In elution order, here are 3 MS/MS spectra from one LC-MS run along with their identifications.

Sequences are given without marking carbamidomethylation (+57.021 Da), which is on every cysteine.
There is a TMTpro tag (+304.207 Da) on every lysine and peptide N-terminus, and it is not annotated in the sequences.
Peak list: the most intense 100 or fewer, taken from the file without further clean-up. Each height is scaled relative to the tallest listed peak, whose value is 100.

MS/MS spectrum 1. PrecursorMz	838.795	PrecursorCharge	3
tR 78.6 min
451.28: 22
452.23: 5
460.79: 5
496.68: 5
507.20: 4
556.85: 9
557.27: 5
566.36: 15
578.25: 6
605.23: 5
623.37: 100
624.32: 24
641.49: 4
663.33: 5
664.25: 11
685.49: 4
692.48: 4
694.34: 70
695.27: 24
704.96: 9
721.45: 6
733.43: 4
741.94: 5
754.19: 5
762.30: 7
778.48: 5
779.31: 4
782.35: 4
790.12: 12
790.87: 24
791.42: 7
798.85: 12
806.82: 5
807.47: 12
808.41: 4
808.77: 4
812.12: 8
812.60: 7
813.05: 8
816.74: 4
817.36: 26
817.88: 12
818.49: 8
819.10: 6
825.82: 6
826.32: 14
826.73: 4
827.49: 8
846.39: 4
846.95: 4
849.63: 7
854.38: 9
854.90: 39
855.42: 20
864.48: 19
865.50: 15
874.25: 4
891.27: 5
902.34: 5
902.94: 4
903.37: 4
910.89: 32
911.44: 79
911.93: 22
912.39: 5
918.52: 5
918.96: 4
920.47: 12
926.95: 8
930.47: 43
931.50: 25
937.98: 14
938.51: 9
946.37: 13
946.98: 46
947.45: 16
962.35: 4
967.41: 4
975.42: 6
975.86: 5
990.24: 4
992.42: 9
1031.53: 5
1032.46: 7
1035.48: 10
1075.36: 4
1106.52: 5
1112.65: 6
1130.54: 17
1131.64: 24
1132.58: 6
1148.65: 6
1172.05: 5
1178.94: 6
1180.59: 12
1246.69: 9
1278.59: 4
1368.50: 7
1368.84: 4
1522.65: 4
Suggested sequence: VENAVITVDYNGAGLAGDK [99%]
Calculated monoisotopic mass: 2513.3623 Da; Neutral mass: 2513.363 Da; Stretches of unproven order: V1-V5, D9-Y10
Peak assignments: 623.37: y3, 911.44: b15^2+, 694.34: y4, 946.98: b16^2+, 930.47: b6, 854.90: b14^2+, 817.36: b5, 931.50: b6 iso1, 624.32: y3 iso1, 695.27: y4 iso1, 790.87: b12^2+, 451.28: y1, 864.48: y6, 1130.54: b8, 566.36: y2, 826.32: b13^2+, 807.47: y5, 992.42: y8, 704.96: b10^2+, 1032.46: b18^2+, 1112.65: b8-H2O, 918.52: y7-NH3, 1106.52: y9, 452.23: y1 iso1, 1031.53: b7, 808.41: y5 iso1

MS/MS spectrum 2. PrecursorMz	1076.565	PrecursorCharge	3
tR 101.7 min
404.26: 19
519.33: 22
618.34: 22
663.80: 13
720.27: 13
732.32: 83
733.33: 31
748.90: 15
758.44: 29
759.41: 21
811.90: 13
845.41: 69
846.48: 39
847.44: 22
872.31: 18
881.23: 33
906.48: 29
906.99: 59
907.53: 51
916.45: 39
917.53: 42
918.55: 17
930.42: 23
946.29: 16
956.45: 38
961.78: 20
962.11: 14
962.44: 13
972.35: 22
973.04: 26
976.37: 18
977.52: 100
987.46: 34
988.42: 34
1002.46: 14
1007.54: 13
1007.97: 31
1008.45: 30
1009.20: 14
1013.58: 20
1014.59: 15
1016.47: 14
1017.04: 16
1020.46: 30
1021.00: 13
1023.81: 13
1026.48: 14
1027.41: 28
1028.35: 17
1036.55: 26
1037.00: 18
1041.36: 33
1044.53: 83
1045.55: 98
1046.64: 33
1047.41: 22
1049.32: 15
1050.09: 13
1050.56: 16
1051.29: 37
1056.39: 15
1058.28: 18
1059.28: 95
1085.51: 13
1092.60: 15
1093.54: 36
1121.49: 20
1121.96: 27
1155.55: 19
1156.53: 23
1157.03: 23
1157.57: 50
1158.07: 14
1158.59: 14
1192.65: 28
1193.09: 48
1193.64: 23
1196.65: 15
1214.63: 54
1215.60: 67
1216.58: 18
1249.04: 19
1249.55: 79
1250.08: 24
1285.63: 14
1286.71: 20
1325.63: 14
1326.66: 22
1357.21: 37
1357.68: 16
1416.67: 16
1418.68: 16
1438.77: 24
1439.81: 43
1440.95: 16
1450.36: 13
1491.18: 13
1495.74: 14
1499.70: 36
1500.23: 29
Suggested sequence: VDPAASPAAAGLLGCGVMAGIGAAINTGEVGR [99%]
Calculated monoisotopic mass: 3226.6763 Da; Neutral mass: 3226.673 Da; Stretches of unproven order: P3-A8, C15-V17, A24-I25, T27-R32
Peak assignments: 1044.53: y11, 732.32: y7, 845.41: y8 or b6, 1214.63: y13, 1157.57: y12, 916.45: y9, 987.46: y10, 733.33: y7 iso1, 1007.97: b19^2+, 1008.45: y21^2+, 758.44: b5 or y16^2+, 906.48: b17^2+, 1438.77: b13, 1156.53: b23^2+, 618.34: y6, 519.33: b2, 1013.58: b8, 1155.55: b10, 404.26: b1, 1037.00: y22^2+, 1416.67: y15, 1196.65: y13-H2O, 1092.60: b21^2+, 1014.59: b8 iso1, 1026.48: y11-H2O, 1325.63: b12, 1495.74: b14, 1285.63: y14

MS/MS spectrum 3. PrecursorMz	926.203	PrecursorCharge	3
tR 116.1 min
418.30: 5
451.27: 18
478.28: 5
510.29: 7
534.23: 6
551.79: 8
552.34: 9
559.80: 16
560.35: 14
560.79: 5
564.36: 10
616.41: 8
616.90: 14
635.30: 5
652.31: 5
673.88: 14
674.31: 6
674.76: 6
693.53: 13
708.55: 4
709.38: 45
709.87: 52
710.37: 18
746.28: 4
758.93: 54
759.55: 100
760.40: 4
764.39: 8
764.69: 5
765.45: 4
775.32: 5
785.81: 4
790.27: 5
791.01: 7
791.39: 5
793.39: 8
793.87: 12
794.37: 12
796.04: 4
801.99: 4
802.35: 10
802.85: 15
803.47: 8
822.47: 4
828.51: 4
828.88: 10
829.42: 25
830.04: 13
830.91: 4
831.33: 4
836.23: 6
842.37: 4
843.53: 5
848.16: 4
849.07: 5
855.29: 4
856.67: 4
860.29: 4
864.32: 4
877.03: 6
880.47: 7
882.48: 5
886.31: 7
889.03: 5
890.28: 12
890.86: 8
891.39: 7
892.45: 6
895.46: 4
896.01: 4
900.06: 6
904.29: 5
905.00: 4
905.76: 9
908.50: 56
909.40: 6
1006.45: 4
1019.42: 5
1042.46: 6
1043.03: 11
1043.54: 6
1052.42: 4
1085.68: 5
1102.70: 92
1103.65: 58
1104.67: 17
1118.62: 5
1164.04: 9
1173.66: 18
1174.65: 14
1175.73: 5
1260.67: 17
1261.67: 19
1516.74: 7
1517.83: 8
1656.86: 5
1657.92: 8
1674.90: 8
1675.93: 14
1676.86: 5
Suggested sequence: IPVFEEVLDAVSAPLQAEIK [99%]
Calculated monoisotopic mass: 2775.5919 Da; Neutral mass: 2775.587 Da; Stretches of unproven order: P2-V7, P14-Q16
Peak assignments: 1102.70: y7, 1103.65: y7 iso1, 758.93: b11^2+, 709.87: b10^2+, 451.27: y1, 1173.66: y8, 1260.67: y9, 559.80: b7^2+, 802.85: b12^2+, 1174.65: y8 iso1, 673.88: b9^2+, 830.04: y13^2+, 693.53: y3, 793.87: b12-H2O^2+ or b12-NH3^2+, 1043.03: b17^2+, 564.36: y2, 828.88: b13-H2O^2+, 1164.04: b19^2+, 552.34: y7^2+, 616.41: b8^2+, 1674.90: b13, 764.39: y4, 1516.74: b11, 418.30: b1, 1118.62: b7, 1656.86: b13-H2O

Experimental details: The biological material was derived from Streptomyces formicae. The digest was prepared with trypsin. Tandem mass spectra were obtained on Orbitrap Eclipse by means of CID fragmentation. Fragment m/z values are accurate only to about 0.5.